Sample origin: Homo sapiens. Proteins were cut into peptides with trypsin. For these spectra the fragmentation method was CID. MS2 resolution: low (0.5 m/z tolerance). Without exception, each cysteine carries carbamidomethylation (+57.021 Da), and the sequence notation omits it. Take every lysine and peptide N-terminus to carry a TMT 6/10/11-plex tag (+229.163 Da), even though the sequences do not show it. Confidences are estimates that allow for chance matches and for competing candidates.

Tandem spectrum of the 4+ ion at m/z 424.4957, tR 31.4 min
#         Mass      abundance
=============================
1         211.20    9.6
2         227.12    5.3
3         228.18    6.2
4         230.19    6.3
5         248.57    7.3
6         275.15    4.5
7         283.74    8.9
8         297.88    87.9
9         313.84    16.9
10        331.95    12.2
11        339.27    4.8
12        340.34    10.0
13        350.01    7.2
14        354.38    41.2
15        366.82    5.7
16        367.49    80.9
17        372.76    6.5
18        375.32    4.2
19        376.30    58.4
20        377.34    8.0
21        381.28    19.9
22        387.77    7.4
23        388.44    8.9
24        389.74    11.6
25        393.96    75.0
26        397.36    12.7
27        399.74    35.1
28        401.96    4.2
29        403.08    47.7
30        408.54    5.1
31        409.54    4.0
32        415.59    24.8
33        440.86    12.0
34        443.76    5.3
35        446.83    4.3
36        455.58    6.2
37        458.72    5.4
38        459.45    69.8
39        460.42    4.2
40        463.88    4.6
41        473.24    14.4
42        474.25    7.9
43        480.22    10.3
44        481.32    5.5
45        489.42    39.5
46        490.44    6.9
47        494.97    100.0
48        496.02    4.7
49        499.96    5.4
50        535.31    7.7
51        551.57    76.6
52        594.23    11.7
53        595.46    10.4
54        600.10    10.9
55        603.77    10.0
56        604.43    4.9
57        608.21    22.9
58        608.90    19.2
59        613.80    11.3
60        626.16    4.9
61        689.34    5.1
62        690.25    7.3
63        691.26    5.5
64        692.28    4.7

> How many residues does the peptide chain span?
The peptide is 10 residues long.

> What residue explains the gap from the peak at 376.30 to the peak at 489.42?
The observed gap, 113.12, agrees with the residue mass of leucine or isoleucine (L/I), 113.08.

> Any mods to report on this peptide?
Negative.

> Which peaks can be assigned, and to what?
mz,ion
297.88,b3^2+
313.84,y3^2+
339.27,a1
354.38,b4^2+
376.30,y1
377.34,y1 isotope
389.74,b5^2+
393.96,y4^2+
403.08,b8^3+
440.86,b9^3+
459.45,y5^2+
480.22,b2
489.42,y2
490.44,y2 isotope
494.97,y6^2+
551.57,y7^2+
594.23,b3
603.77,b8^2+

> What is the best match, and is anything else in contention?
HLNLAMCHLK [confident, 99%]

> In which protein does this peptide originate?
Peptidyl-prolyl cis-trans isomerase FKBP4 (FKBP4, Q02790), residues 322 to 331.

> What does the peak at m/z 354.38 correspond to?
That peak, m/z 354.38, is b4^2+: the first 4 residues (HLNL), charge 2+.

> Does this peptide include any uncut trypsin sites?
No missed cleavages.